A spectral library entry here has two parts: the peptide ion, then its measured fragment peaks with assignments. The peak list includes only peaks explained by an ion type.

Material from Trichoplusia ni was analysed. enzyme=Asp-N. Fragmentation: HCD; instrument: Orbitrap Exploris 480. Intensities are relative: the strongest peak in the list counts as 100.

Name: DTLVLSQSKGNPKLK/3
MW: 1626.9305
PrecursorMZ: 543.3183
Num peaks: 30
129.103 47 y1-H2O
130.087 11 y1-NH3
147.113 19 y1
185.165 43 internal LV-CO
189.087 58 a2
199.072 22 b2-H2O
201.124 20 internal LS
213.160 32 internal LV
216.098 8 internal SQ
217.082 50 b2
226.156 14 internal PK
260.197 28 y2
312.156 63 b3-H2O
330.167 16 b3
485.345 13 y4
491.296 9 y9-H2O^2+
491.796 11 y9-H2O^2+ 13C
500.298 8 y9^2+
534.811 10 y10-H2O^2+
535.306 11 y10-NH3^2+
591.352 11 y11-H2O^2+
591.846 7 y11-NH3^2+
600.359 85 y11^2+
649.895 100 y12^2+
656.411 21 y6
706.439 43 y13^2+
784.507 14 y7
871.534 29 y8
999.593 9 y9
1086.629 18 y10
How sure: 0.99